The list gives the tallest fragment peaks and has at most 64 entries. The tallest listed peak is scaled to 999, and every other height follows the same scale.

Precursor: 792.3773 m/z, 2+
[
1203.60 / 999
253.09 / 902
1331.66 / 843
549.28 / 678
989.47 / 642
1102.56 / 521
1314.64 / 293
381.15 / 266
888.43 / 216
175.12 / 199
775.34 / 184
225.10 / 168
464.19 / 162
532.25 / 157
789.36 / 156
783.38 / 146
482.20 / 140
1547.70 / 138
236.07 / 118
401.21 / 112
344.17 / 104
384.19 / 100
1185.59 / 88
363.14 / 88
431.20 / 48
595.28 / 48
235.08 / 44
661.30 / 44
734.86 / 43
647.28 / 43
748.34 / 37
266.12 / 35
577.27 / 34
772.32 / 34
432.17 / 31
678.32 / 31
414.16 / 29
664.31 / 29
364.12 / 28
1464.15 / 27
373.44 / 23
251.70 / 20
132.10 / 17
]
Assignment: DHQTLTVQEMPER
Assignment confidence: very high
Also possible: none
Modifications: none; Chemical formula: C65H106N20O24S; Monoisotopic mass: 1582.7410 Da; Precursor error: -0.6 ppm; Backbone bonds with an ion: 11 of 12; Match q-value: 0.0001; Neutral mass: 1582.740 Da; Residues the ladder does not order: P11-E12
Fragment matches: 175.12 (y_1+), 225.10 (a_2+), 235.08 (b_2-H2O+), 253.09 (b_2+), 266.12 (HQ internal), 363.14 (b_3-H2O+), 364.12 (b_3-NH3+), 381.15 (b_3+), 384.19 (y_3-NH3+), 401.21 (y_3+), 464.19 (b_4-H2O+), 482.20 (b_4+), 532.25 (y_4+), 577.27 (b_5-H2O+), 595.28 (b_5+), 661.30 (y_5+), 678.32 (b_6-H2O+), 734.86 (y_12++), 772.32 (y_6-NH3+), 783.38 (prec-H2O++), 789.36 (y_6+), 888.43 (y_7+), 989.47 (y_8+), 1102.56 (y_9+), 1185.59 (y_10-H2O+), 1203.60 (y_10+), 1314.64 (y_11-NH3+), 1331.66 (y_11+)

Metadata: The study covers Spodoptera frugiperda and Trichoplusia ni. Sample conditions: strain: High Five; material: cells; extract: tryptic peptides, high pH reversed-phase prefractionated; method: MaxQuant Andromeda peak list, HCD FTMS. The protease here was trypsin. Processing: isotope clusters collapsed and converted to charge 1; other peaks left as measured.